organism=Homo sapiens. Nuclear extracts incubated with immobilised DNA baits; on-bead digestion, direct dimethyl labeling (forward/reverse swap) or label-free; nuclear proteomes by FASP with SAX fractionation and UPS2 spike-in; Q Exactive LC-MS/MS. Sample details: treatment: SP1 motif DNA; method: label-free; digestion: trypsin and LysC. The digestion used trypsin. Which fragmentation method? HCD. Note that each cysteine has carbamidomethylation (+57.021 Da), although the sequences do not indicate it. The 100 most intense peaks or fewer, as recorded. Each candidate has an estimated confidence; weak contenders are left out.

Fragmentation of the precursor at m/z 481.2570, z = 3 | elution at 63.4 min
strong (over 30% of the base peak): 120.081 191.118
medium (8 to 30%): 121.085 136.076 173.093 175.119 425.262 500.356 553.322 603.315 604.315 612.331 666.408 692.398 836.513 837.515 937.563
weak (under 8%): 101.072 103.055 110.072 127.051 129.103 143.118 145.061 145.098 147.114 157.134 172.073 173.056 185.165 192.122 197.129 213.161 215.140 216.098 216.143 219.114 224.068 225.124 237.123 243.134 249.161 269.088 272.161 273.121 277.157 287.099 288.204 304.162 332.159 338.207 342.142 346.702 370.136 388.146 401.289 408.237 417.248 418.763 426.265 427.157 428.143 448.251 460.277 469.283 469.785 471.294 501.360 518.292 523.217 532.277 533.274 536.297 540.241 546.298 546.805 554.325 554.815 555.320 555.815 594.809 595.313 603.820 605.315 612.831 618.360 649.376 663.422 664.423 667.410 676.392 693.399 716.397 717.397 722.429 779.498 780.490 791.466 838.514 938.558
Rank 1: AFN[+0.9840]GNTGLIQHLR
Conf.: 98%
Modifications: deamidation on N3
Molecular formula: C63H100N20O19
Precursor mass error: +1.3 ppm
Explained intensity: 63%
Bond coverage: 10 of 12
From protein: Zinc finger protein with KRAB and SCAN domains 8 (ZKSCAN8, Q15776)
Species: Homo sapiens
Precursor neutral mass: 1440.749 Da
Order taken from the database: A1-F2, G4-N5
Fragment assignments:
- y1, 175.119
- y2, 288.204
- y3, 425.262
- y4, 553.322
- y5, 666.408
- y6, 779.498
- y7, 836.513
- y7 2+, 418.763
- y8, 937.563
- y8 2+, 469.283
- y10 2+, 554.815
- y11 2+, 612.331
- b2, 219.114
- y3-NH3, 408.237
- y4-NH3, 536.297
- y5-NH3, 649.376
- y8-H2O 2+, 460.277
- y10-NH3 2+, 546.298
- a2, 191.118
- int. N[+0.9840]G-CO, 145.061
- int. GN, 172.073
- int. N[+0.9840]G, 173.056
- int. NT, 216.098
- int. TGL, 272.161
- int. GNT, 273.121
- int. N[+0.9840]GN, 287.099
- int. N[+0.9840]GNT, 388.146
- immonium Q, 101.072
- immonium H, 110.072
- immonium F, 120.081
- immonium F 13C, 121.085
- a2 13C, 192.122
- y3 13C, 426.265
- y8 2+ 13C, 469.785
- y10-NH3 2+ 13C, 546.805
- y4 13C, 554.325
- y10 2+ 13C, 555.320
- y11 2+ 13C, 612.831
- y5 13C, 667.410
- y7 13C, 837.515
- y7 13C2, 838.514